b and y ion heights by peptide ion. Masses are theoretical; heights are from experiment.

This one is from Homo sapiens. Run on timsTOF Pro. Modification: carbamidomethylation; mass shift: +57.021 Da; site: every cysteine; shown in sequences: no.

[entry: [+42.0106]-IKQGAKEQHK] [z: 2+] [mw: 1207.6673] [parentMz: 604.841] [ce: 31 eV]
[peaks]
284.172/16 "y2", 412.255/16 "b3", 469.277/95 "b4", 669.368/69 "y5", 740.405/87 "y6"
925.510/100 "b8", 1053.580/44 "y9"
END

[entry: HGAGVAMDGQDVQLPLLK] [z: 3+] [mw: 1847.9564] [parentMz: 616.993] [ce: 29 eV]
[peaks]
398.674/41 "b9++", 422.215/28 "b5", 470.334/95 "y4", 493.252/100 "b6", 520.217/57 "b11++"
624.292/27 "b7", 711.476/59 "y6", 739.319/8 "b8", 792.427/29 "y15++", 796.341/47 "b9"
810.545/48 "y7", 925.572/10 "y8", 1138.495/64 "b12", 1225.679/40 "y11", 1379.637/62 "b14"
END

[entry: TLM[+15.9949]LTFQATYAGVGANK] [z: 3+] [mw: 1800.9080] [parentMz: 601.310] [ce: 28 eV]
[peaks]
540.278/100 "y11++", 576.306/67 "b5", 723.375/80 "b6", 1023.518/48 "b9"
END

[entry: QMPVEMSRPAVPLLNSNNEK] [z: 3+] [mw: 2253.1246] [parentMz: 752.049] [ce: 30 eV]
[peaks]
260.106/20 "b2", 390.198/11 "y3", 456.228/27 "b4", 480.225/22 "b8++", 514.772/48 "y9++"
564.306/25 "y10++", 591.273/23 "y5", 613.805/43 "b11++", 648.351/27 "y12++", 705.316/45 "y6"
769.918/11 "y14++", 775.415/19 "b14++", 818.400/10 "y7", 832.437/25 "b15++", 835.438/20 "y15++"
899.959/19 "y16++", 931.484/9 "y8", 949.494/11 "y17++", 998.020/100 "y18++", 1028.537/12 "y9"
1127.605/11 "y10", 1295.695/10 "y12"
END